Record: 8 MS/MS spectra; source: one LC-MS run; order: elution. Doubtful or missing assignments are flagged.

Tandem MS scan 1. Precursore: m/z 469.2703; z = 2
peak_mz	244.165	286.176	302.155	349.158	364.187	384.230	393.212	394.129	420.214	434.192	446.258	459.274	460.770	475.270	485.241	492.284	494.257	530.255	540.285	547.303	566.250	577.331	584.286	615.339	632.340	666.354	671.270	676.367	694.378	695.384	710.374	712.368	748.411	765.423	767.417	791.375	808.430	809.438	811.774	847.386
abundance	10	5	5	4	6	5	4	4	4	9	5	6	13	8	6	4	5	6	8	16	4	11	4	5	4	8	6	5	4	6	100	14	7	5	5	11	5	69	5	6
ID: unidentified

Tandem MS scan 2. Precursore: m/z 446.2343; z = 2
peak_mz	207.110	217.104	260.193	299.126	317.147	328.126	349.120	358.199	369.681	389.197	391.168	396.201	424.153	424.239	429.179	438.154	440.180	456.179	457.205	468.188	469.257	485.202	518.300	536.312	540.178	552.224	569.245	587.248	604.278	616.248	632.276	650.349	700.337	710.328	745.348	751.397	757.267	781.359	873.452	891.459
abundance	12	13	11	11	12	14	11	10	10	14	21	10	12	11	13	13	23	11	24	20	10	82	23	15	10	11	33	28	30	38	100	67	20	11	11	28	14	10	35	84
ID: GT[-18.0106]TNEFLK [85%]
PTMs: dehydration on T2
Mass error: +4.8 ppm
Residues whose order the peaks leave open: G1-T2
Annotated peaks: 260.193 y2, 457.205 a5, 485.202 b5, 518.300 y4-H2O, 536.312 y4, 632.276 b6, 650.349 y5, 745.348 b7, 751.397 y6, 891.459 precursor

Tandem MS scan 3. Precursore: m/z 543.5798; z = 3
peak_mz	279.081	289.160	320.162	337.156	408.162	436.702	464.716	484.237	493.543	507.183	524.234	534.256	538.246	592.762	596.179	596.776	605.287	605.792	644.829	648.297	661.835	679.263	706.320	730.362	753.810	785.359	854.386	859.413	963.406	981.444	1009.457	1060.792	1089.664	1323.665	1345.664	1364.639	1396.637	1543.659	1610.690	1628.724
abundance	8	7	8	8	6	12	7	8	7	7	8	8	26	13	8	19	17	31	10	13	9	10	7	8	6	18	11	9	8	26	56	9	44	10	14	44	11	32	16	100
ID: C[+39.9949]YLSLHSHNSSANR [75%]
Annotated peaks: 279.081 a2, 289.160 y2, 436.702 y8^2+, 507.183 b4, 534.256 y5, 596.776 y11-NH3^2+, 605.287 y11^2+, 648.297 y6, 661.835 y12^2+, 785.359 y7, 854.386 y8-H2O, 963.406 b8-H2O, 981.444 b8, 1009.457 y9, 1628.724 precursor

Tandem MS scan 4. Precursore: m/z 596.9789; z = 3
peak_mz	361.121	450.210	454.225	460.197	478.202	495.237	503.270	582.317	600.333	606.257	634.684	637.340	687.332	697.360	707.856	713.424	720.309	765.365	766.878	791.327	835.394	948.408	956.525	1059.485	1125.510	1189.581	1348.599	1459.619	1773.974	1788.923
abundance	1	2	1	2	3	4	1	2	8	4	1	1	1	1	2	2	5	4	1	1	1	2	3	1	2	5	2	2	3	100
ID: HN[-17.0265]GSVQNIDKIPQDLK [70%]
Annotated peaks: 361.121 b4-H2O, 450.210 a5, 454.225 IPQD internal, 460.197 b5-H2O, 478.202 b5, 503.270 y4, 582.317 y5-H2O, 600.333 y5, 606.257 b6, 707.856 b13^2+, 713.424 y6, 720.309 b7, 765.365 b14^2+, 948.408 b9, 956.525 y8, 1059.485 b10-NH3, 1189.581 b11, 1788.923 precursor

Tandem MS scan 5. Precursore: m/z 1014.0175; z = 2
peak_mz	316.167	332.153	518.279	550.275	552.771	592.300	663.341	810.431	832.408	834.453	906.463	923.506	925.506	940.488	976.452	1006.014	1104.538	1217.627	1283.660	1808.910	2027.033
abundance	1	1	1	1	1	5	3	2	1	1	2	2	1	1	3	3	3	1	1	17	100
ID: FAPAYIFLGAGAENSNKEK [90%]
PTMs: none
Mass error: +2.2 ppm
Specificity: one end was not made by the enzyme
Residues whose order the peaks leave open: A4-Y5, G9-A10, G11-K19
Annotated peaks: 316.167 b3, 550.275 b5, 552.771 y11^2+, 663.341 b6, 810.431 b7, 923.506 b8, 940.488 y18^2+, 976.452 y9, 1104.538 y11, 1217.627 y12, 1808.910 y17, 2027.033 precursor

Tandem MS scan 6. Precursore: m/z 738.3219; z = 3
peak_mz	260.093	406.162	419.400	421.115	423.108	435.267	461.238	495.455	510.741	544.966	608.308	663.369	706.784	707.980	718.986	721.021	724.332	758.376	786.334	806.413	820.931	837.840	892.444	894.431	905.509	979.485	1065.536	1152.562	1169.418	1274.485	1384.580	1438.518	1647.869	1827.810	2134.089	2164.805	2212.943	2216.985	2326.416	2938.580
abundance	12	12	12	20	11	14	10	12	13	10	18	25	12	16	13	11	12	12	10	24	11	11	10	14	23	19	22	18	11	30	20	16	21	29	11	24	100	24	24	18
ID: FEEMFFNQC[+57.0215]SGNIFAENK at M+1 [80%] / FEEMFFN[+0.9840]QC[+57.0215]SGNIFAENK [5%]
Annotated peaks, assuming the first: 406.162 b3, 461.238 y4, 608.308 y5, 892.444 y8, 979.485 y9

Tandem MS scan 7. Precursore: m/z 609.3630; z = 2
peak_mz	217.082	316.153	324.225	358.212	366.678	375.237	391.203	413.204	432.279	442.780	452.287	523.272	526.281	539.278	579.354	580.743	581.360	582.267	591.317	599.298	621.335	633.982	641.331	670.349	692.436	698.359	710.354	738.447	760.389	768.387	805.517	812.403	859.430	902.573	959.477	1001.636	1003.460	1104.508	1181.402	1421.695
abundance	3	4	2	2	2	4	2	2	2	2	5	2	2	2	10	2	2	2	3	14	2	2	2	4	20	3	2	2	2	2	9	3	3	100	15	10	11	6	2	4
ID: SEVPIIFLTAK [99%]
PTMs: none
Mass error: +3.9 ppm
Specificity: one end was not made by the enzyme
Residues whose order the peaks leave open: S1-E2, L8-K11
Annotated peaks: 217.082 b2, 316.153 b3, 413.204 b4, 432.279 y4, 442.780 y8-H2O^2+, 526.281 b5, 579.354 y5, 692.436 y6, 805.517 y7, 902.573 y8, 1001.636 y9

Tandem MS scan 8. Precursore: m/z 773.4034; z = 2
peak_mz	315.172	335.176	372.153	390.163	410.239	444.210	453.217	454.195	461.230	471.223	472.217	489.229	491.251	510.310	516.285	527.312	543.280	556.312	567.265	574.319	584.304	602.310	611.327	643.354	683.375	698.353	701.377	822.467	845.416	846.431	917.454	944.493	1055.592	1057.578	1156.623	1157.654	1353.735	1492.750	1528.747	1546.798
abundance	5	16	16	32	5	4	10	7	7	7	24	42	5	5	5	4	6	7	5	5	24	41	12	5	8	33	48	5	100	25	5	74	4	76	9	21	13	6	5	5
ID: SSSQVLVFSYIGMK [99%]
PTMs: none
Mass error: +0.9 ppm
Specificity: one end was not made by the enzyme
Residues whose order the peaks leave open: S1-Q4, Y10-I11, G12-K14
Annotated peaks: 335.176 y3, 372.153 b4-H2O, 390.163 b4, 471.223 b5-H2O, 489.229 b5, 574.319 a6, 584.304 b6-H2O, 602.310 b6, 611.327 y5, 683.375 b7-H2O, 698.353 y6, 701.377 b7, 845.416 y7, 944.493 y8, 1057.578 y9, 1156.623 y10, 1353.735 y12-H2O

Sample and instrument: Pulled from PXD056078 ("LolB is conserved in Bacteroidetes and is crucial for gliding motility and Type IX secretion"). Sample from Flavobacterium johnsoniae. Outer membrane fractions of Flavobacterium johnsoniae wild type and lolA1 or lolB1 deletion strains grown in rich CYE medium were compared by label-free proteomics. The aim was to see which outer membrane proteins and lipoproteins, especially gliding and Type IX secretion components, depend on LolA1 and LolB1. Protease used: trypsin. Spectrometer: timsTOF Pro.